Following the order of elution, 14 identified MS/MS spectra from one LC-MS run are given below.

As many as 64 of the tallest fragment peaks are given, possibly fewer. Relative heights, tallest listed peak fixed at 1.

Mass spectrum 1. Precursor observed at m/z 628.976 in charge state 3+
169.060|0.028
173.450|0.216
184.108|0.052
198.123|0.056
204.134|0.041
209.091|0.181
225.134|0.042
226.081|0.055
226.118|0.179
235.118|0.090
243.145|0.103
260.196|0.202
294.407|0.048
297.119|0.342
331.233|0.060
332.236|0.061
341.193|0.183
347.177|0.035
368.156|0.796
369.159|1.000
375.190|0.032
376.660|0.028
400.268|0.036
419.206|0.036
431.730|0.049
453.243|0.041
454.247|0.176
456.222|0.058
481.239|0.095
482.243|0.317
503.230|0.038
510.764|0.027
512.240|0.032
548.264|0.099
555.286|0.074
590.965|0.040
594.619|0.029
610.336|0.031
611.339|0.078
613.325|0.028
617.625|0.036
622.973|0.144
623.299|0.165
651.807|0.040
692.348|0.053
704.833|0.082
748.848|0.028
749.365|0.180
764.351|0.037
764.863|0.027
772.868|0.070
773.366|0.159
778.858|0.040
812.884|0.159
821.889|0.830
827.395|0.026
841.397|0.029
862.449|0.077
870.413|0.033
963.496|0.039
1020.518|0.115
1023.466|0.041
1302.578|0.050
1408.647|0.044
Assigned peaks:
821.89 y15^2+
341.19 y3
749.37 y7
226.12 b2-NH3
623.30 precursor-NH3^3+
773.37 y14^2+
812.88 y15-H2O^2+
622.97 precursor-H2O^3+
1020.52 y10
243.15 b2
548.26 y15^3+
235.12 internal PH
704.83 y13^2+
862.45 y8
555.29 y5
772.87 b14^2+
456.22 y4
692.35 y6
431.73 y8^2+
1408.65 y13
225.13 b2-H2O
1023.47 b9
204.13 y2
963.50 y9
503.23 b9-H2O^2+
764.35 b14-NH3^2+
512.24 b9^2+
375.19 y7^2+
841.40 b15^2+
376.66 b6^2+
510.76 y10^2+
Possible peptides:
1. NKPHC[+58.0055]NIGTIGHVDHGK (confidence 90%)

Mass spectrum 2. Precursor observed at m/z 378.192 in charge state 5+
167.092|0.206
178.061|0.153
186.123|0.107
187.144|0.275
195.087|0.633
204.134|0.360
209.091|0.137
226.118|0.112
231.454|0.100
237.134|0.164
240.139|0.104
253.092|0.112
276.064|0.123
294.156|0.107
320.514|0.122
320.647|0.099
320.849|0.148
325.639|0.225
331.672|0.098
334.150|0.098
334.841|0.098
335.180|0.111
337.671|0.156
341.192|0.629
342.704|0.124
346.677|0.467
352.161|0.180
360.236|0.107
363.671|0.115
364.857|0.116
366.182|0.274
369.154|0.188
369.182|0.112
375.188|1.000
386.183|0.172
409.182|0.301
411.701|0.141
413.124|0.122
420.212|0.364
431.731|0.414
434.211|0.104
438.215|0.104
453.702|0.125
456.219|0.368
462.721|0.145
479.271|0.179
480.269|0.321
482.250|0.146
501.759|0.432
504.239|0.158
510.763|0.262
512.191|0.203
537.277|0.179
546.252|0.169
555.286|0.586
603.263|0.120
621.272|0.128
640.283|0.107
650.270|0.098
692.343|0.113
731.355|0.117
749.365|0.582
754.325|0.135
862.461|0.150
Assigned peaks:
375.19 y7^2+
195.09 internal GH
341.19 y3
555.29 y5
749.37 y7
346.68 y6^2+
501.76 y10-H2O^2+
431.73 y8^2+
456.22 y4
204.13 y2
409.18 internal GHVD
366.18 y7-H2O^2+
510.76 y10^2+
167.09 internal GH-CO
512.19 internal VHC[+58.0055]N
369.15 b6-NH3^2+
352.16 internal HVD
479.27 b4
537.28 y5-H2O
237.13 internal VH
504.24 b9-H2O^2+
337.67 y6-H2O^2+
482.25 y9^2+
462.72 b8^2+
754.33 b6
276.06 internal C[+58.0055]N
413.12 internal HC[+58.0055]N
731.36 y7-H2O
692.34 y6
253.09 internal DH
226.12 b2-NH3
186.12 y2-H2O
640.28 b5
294.16 internal GHV
240.14 b4^2+
434.21 b7^2+
231.45 y6^3+
320.65 b5^2+
Possible peptides:
1. NKVHC[+58.0055]NIGTIGHVDHGK (confidence 90%)

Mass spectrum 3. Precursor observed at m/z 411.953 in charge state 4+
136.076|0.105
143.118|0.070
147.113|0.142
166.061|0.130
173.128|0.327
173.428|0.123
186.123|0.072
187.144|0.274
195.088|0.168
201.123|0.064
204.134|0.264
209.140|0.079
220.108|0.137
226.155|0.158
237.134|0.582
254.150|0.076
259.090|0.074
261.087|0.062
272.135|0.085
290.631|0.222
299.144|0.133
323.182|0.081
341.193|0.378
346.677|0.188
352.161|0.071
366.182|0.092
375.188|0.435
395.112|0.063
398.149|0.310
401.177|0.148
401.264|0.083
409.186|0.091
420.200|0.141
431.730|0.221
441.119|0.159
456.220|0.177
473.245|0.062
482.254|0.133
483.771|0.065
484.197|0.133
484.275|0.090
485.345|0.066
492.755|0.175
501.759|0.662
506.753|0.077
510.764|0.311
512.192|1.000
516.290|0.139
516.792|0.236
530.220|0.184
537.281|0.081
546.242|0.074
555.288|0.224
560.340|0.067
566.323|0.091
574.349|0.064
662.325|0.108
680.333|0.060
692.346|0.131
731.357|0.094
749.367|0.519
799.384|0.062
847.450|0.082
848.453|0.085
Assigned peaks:
512.19 b4
501.76 y10-H2O^2+
237.13 b2
749.37 y7
375.19 y7^2+
341.19 y3
510.76 y10^2+
398.15 b3
204.13 y2
555.29 y5
431.73 y8^2+
346.68 y6^2+
456.22 y4
195.09 internal GH
147.11 y1
482.25 y9^2+
484.20 a4
692.35 y6
731.36 y7-H2O
366.18 y7-H2O^2+
409.19 internal GHVD
323.18 y3-H2O
537.28 y5-H2O
209.14 a2
186.12 y2-H2O
352.16 internal HVD
473.25 y9-H2O^2+
Possible peptides:
1. VHC[+58.0055]NIGTIGHVDHGK (confidence 90%)

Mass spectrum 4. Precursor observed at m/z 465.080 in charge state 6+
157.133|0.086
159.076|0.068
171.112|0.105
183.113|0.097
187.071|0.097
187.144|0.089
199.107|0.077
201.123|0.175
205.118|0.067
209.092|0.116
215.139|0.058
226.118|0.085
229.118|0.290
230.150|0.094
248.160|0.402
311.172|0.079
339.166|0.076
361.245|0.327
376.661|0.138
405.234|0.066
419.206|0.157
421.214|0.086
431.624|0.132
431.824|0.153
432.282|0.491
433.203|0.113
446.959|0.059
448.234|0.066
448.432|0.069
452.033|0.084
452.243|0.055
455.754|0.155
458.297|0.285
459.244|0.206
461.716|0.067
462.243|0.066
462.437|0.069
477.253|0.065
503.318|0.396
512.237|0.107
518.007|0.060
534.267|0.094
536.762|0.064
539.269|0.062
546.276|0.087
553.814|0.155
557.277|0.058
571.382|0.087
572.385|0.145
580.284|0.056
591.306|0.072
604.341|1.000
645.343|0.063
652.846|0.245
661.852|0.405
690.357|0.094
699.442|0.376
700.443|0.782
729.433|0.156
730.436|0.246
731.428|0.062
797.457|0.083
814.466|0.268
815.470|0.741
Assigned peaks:
432.28 y4
248.16 y2
503.32 y5
699.44 y7-H2O
361.25 y3
459.24 b4-H2O
376.66 b6^2+
433.20 b7^2+
512.24 b9^2+
230.15 y2-H2O
226.12 b2-NH3
461.72 b8^2+
462.24 precursor-NH3^6+
477.25 b4
Possible peptides:
1. NKPHC[+58.0055]NIGTIGHVDHGKTTLTAAITK (confidence 90%)

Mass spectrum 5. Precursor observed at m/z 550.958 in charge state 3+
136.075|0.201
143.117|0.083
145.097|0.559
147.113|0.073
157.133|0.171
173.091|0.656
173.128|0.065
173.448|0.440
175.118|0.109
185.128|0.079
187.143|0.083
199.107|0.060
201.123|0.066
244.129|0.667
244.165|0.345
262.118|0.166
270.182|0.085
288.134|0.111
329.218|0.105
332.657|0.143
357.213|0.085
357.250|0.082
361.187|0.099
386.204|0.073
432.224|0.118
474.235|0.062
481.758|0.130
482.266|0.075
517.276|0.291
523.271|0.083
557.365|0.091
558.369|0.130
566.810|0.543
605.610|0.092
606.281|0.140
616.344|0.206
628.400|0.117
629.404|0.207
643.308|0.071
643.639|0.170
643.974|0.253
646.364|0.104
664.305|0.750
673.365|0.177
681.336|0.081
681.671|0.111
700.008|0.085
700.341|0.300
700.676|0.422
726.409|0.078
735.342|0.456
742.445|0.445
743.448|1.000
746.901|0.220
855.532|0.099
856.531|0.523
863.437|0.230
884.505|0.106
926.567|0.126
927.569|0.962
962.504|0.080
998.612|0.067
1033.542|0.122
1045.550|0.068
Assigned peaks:
664.31 y6
566.81 y11^2+
735.34 y7
517.28 y10^2+
863.44 y8
746.90 y14^2+
616.34 y12^2+
136.08 immonium Y
673.37 y13^2+
332.66 y6^2+
481.76 y9^2+
1033.54 y10
432.22 y8^2+
288.13 b3-H2O
175.12 y1
361.19 internal FNV
270.18 internal VVA
962.50 y9
Possible peptides:
1. GTFNVVAVKAPGYGDR (confidence 99%)
Modifications: none; Share of listed intensity explained: 29%; Residues the ladder does not order: G1-T2, P11-D15
Likely co-fragmented peptide: TAAINASILPK (2+, m/z 549.83): y1 147.11, b2 173.09, b3 244.13, y2 244.17, b4 357.21, y3 357.25, y5 557.37, y6 628.40, y7 742.45, y8 855.53, y9 926.57

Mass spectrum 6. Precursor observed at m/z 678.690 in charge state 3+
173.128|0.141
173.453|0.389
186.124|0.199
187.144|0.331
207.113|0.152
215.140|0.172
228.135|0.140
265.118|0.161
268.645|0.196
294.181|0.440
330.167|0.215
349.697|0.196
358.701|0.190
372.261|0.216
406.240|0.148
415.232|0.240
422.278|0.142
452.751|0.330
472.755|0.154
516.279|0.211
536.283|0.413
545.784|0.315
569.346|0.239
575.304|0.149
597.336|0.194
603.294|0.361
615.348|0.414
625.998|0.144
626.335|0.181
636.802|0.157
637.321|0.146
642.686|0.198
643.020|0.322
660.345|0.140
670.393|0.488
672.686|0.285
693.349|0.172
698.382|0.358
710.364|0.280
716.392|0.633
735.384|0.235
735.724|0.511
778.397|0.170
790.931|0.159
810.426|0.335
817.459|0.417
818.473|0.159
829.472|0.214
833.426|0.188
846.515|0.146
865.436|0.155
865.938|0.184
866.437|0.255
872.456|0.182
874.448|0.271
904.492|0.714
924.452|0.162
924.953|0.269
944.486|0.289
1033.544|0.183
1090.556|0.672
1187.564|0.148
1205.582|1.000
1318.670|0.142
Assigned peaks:
1205.58 y10
904.49 y7
1090.56 y9
716.39 b7
670.39 y5
294.18 y2
817.46 y6
615.35 b6
603.29 y10^2+
698.38 b7-H2O
810.43 y14^2+
187.14 internal TI-CO
452.75 y7^2+
545.78 y9^2+
672.69 precursor-H2O^3+
710.36 y12^2+
874.45 y15^2+
866.44 y15-NH3^2+ 13C
415.23 b4
569.35 y4
330.17 internal TID
829.47 b8
516.28 b5
186.12 internal GK
349.70 b7-H2O^2+
597.34 b6-H2O
358.70 b7^2+
865.94 y15-NH3^2+
1033.54 y8
626.34 y16^3+ 13C
215.14 internal TI
865.44 y15-H2O^2+
472.76 b9^2+
406.24 b8-H2O^2+
1187.56 y10-H2O
626.00 y16^3+
1318.67 y11
422.28 y3
Possible peptides:
1. TGKQTVTIDGESFTFKFK (confidence 99%)
Modifications: none; Share of listed intensity explained: 67%; Residues the ladder does not order: T1-G2, F17-K18

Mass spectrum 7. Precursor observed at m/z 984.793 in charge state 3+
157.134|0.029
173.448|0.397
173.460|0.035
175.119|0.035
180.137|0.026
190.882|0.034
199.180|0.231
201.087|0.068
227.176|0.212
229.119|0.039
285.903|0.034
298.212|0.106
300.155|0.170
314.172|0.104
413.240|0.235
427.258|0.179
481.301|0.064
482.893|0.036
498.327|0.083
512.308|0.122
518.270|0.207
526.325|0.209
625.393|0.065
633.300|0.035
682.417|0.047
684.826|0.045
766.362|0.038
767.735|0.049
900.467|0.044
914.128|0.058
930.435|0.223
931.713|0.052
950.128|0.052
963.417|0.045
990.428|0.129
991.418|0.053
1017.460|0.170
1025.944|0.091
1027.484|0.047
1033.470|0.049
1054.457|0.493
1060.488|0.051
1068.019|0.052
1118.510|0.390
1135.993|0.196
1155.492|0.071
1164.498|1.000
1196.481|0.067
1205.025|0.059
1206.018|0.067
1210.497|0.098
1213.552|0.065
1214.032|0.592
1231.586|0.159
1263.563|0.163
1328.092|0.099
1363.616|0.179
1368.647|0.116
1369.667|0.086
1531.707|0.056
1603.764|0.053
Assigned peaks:
1164.50 y23^2+
1214.03 y24^2+
1054.46 y21^2+
1118.51 y12
413.24 internal LAEV
199.18 a2
930.44 y10
227.18 b2
526.33 b5
518.27 y6
1135.99 y22^2+
427.26 b4
1363.62 y27^2+
1017.46 y11
300.16 internal AEV
1263.56 y25^2+
1231.59 y13
990.43 y19^2+
1368.65 y14
298.21 b3
314.17 internal LAE
1328.09 y26^2+
1025.94 y20^2+
498.33 a5
1155.49 y23-H2O^2+
201.09 internal AE
625.39 b6
1205.03 y24-H2O^2+
1531.71 y15
682.42 b7
684.83 y14^2+
229.12 internal EV
766.36 y15^2+
175.12 y1
633.30 y7
Possible peptides:
1. ILAEVVGYGATC[+58.0055]DAYHITSPAEDGSGAAR (confidence 90%)

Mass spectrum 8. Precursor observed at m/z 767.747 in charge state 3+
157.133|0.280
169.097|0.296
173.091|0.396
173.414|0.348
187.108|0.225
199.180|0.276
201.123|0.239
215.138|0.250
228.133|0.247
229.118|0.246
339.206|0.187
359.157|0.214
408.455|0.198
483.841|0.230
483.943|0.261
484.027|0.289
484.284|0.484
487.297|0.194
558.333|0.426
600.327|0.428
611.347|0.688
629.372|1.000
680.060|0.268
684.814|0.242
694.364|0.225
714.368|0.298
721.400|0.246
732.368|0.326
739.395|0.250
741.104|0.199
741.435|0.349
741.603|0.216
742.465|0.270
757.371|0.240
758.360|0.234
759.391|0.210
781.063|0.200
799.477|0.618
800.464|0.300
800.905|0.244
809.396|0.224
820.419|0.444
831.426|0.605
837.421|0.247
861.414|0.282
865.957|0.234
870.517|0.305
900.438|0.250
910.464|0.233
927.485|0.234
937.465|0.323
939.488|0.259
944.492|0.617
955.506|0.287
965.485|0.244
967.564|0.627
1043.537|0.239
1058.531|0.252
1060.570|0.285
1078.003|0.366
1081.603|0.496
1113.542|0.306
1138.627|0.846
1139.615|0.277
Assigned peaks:
629.37 y7
1138.63 y14
967.56 y11
799.48 y9
1081.60 y13
484.28 y11^2+
558.33 y6
870.52 y10
742.47 y8
228.13 internal IGG
487.30 y5
Possible peptides:
1. [Acetyl]-M[Oxidation]KEYDIVIIGGGPAGLAAAVAAR (confidence 90%)
Modifications: acetylation on the N-terminus and oxidation on M1; Share of listed intensity explained: 26%; Residues the ladder does not order: M1-I9, A19-R23

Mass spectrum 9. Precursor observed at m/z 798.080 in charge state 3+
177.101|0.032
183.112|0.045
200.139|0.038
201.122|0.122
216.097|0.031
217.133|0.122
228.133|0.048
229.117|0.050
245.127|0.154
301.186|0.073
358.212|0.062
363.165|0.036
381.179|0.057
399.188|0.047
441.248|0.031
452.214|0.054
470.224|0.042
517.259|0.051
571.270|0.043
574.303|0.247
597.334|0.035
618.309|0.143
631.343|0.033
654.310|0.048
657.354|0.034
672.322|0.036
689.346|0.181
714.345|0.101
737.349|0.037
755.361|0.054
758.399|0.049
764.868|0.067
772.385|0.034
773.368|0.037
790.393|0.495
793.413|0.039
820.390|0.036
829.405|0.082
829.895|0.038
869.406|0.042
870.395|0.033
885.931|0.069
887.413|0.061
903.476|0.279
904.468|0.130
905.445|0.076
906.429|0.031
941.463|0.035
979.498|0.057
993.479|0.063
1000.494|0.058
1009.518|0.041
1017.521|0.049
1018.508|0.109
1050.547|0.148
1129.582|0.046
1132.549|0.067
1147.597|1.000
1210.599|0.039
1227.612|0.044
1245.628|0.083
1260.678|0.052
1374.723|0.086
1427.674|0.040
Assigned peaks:
1147.60 y11
790.39 y8
903.48 y9
574.30 y11^2+
689.35 y7
245.13 internal PF
1050.55 y10
618.31 y6
217.13 internal PF-CO
201.12 a2
1018.51 b10
1374.72 y13
1245.63 b12
301.19 y3
1132.55 b11
358.21 internal LPF
887.41 b9-H2O
1000.49 b10-H2O
1260.68 y12
517.26 y5
229.12 b2
228.13 internal NI
399.19 b4-H2O
1129.58 y11-H2O
1227.61 b12-H2O
571.27 b6-H2O
470.22 b5-H2O
200.14 internal NI-CO
773.37 b8-H2O
672.32 b7-H2O
772.39 y8-H2O
631.34 internal PFITAT
216.10 internal TN
Possible peptides:
1. EVSTATTTNINLPFITATSEGPK (confidence 99%)
Modifications: none; Share of listed intensity explained: 72%; Residues the ladder does not order: E1-V2, S3-I10, S19-E20, G21-K23

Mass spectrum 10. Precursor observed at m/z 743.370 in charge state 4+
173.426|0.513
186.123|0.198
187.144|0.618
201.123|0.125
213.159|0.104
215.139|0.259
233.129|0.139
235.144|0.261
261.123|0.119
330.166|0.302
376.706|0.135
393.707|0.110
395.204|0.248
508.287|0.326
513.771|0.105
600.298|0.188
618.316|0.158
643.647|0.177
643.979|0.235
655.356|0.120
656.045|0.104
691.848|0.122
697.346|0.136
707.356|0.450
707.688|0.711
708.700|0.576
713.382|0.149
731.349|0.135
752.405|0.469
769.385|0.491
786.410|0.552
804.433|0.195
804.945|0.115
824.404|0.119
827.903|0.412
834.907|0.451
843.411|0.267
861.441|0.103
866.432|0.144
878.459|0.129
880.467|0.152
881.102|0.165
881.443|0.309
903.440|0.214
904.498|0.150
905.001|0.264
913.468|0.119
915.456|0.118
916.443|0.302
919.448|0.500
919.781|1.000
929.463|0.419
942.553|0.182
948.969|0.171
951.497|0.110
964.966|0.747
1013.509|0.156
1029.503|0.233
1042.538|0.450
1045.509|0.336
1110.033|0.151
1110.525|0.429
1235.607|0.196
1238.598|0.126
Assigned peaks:
919.78 y24^3+ 13C
964.97 y16^2+
187.14 a2
919.45 y24^3+
769.39 y13^2+
752.41 y6
834.91 y14^2+
1042.54 b10
1110.53 y9
929.46 b9
508.29 y4
881.44 y23^3+ 13C
330.17 b3
916.44 y15^2+
843.41 y22^3+
215.14 b2
395.20 y3
643.98 y16^3+ 13C
643.65 y16^3+
881.10 y23^3+
1110.03 b20^2+
233.13 internal PY-CO
376.71 y6^2+
1238.60 y10
655.36 y5
824.40 y21^3+
261.12 internal PY
Possible peptides:
1. TLDIGGDKEIPYMGLEKDENPFLGYR (confidence 98%)
Modifications: none; Share of listed intensity explained: 53%; Residues the ladder does not order: T1-L2, G6-E9, G14-E16, D18-N20, G24-R26

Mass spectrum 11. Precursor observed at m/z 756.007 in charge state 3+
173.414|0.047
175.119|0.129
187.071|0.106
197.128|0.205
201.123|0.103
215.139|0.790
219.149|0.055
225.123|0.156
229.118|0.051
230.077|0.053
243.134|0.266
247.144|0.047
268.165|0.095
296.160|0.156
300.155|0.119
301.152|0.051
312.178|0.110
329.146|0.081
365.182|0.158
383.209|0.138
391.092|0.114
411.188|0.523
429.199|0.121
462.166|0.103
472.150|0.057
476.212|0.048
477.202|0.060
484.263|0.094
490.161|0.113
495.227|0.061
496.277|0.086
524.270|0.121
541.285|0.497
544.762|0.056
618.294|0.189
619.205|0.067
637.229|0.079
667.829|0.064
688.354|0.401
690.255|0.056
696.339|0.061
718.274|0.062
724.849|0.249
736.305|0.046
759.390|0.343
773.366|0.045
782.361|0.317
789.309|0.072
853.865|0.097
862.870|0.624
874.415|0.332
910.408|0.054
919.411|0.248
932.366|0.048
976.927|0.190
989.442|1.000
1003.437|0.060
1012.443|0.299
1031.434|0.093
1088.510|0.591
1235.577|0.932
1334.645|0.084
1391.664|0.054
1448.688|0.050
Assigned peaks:
989.44 y9
1235.58 y11
215.14 a2
862.87 y16^2+
1088.51 y10
411.19 b4-H2O
541.29 y5
688.35 y6
759.39 y7
874.42 y8
782.36 y15^2+
1012.44 y19^2+
243.13 b2
724.85 y14^2+
919.41 y17^2+
976.93 y18^2+
618.29 y11^2+
225.12 b2-H2O
296.16 b3-H2O
175.12 y1
524.27 b5-H2O
429.20 b4
300.16 internal LAD
391.09 internal C[+58.0055]DGG
312.18 y2
187.07 internal AD
201.12 internal DL-CO
853.87 y16-H2O^2+
484.26 y4
1031.43 b10
1334.65 y12
329.15 internal DGGV
667.83 y12^2+
696.34 y13^2+
495.23 y9^2+
1003.44 y19-H2O^2+
544.76 y10^2+
219.15 internal VF-CO
910.41 y17-H2O^2+
1391.66 y13
230.08 internal DGG
229.12 internal DL
1448.69 y14
932.37 b9
247.14 internal VF
Possible peptides:
1. ELADLC[+58.0055]DGGVFVDDAFGTAHR (confidence 90%)

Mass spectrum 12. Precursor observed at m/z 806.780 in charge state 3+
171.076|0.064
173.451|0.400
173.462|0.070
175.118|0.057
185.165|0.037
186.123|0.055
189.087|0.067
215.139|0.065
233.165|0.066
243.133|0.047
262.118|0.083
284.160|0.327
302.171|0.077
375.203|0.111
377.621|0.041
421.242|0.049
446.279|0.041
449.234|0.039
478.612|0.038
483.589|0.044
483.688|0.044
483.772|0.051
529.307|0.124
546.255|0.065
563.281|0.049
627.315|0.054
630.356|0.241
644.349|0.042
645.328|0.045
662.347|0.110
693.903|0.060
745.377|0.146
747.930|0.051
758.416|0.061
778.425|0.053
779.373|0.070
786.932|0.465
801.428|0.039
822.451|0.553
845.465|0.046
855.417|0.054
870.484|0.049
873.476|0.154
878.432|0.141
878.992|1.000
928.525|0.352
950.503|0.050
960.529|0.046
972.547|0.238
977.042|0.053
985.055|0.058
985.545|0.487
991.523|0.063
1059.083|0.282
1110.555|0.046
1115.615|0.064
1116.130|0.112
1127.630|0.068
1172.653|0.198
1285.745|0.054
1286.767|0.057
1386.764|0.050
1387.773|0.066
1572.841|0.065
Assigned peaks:
878.99 y17^2+
822.45 y16^2+
985.55 y19^2+
786.93 y15^2+
928.53 y18^2+
284.16 b3-H2O
1059.08 y20^2+
630.36 y6
972.55 y9
1172.65 y11
873.48 y8
745.38 y7
529.31 y5
375.20 internal LFN
662.35 b6
262.12 internal FN
302.17 b3
189.09 b2
1572.84 y15
215.14 internal TL
546.26 b5-NH3
1115.62 y21^2+
171.08 b2-H2O
758.42 y14^2+
693.90 y13^2+
175.12 y1
1285.75 y12
977.04 y19-NH3^2+
778.43 y15-NH3^2+
563.28 b5
421.24 a4
870.48 y17-NH3^2+
645.33 b6-NH3
449.23 b4
Possible peptides:
1. STLFNVLAGETISIVKDTPGVTR (confidence 99%)
Modifications: none; Share of listed intensity explained: 74%; Residues the ladder does not order: S1-T2, S13-I14, P19-T22

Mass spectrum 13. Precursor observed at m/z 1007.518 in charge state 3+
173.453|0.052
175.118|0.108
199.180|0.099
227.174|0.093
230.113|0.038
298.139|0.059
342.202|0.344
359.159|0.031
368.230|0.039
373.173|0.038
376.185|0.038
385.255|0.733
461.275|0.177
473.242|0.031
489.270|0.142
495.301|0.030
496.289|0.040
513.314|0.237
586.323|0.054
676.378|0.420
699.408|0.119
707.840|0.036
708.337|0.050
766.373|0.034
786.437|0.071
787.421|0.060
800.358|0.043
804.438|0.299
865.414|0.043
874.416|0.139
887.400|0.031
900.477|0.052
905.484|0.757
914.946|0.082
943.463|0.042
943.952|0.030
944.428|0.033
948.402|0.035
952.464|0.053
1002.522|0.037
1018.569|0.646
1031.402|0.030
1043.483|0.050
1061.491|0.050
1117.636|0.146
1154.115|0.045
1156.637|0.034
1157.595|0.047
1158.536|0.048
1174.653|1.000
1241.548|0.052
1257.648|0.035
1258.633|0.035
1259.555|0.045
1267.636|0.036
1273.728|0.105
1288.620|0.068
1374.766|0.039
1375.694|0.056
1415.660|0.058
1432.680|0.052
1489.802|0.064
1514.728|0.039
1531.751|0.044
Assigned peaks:
1174.65 y10
905.48 y7
385.26 y3
1018.57 y8
676.38 y5
342.20 b3
804.44 y6
513.31 y4
461.28 a4
1117.64 y9
489.27 b4
699.41 b6
175.12 y1
1273.73 y11
199.18 a2
227.17 b2
786.44 b7
1288.62 b11
1489.80 y13
1415.66 b13-NH3
586.32 b5
1432.68 b13
900.48 b8
1061.49 b9
1043.48 b9-H2O
1531.75 b14
496.29 y4-NH3
1514.73 b14-NH3
1374.77 y12
368.23 y3-NH3
376.19 internal IDF
230.11 internal TQ
373.17 internal GVDT
1257.65 y23-H2O^2+
1156.64 y10-H2O
359.16 internal SGVD
473.24 internal IDFP
495.30 y4-H2O
Possible peptides:
1. IIDFPLSNC[+58.0055]INSGVDTVGVLTQYQPLR (confidence 90%)

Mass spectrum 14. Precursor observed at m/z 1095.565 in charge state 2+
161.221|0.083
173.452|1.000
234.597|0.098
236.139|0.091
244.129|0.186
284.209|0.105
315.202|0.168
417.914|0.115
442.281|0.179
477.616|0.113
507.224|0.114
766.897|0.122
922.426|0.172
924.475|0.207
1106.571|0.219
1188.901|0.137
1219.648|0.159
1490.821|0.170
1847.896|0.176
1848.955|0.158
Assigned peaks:
1106.57 y10
924.48 y17^2+
244.13 b3
442.28 y4
1490.82 y14
1219.65 y11
Possible peptides:
1. SVGVPMETGILAIDSMFPIGR (confidence 90%)
Modifications: none; Share of listed intensity explained: 30%; Residues the ladder does not order: S1-G3, P5-E7, T8-I10, A12-F17, P18-R21

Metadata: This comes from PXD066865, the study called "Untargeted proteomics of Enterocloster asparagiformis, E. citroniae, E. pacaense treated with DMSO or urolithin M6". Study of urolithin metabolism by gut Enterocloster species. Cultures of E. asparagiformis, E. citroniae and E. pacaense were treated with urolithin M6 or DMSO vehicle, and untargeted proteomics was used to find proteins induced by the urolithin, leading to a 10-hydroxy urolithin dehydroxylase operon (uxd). Conditions of this sample: material: cell lysate; treatment: vehicle (DMSO); time: 4 h. Peptides were generated by digestion with trypsin. Acquisition instrument: Orbitrap Fusion.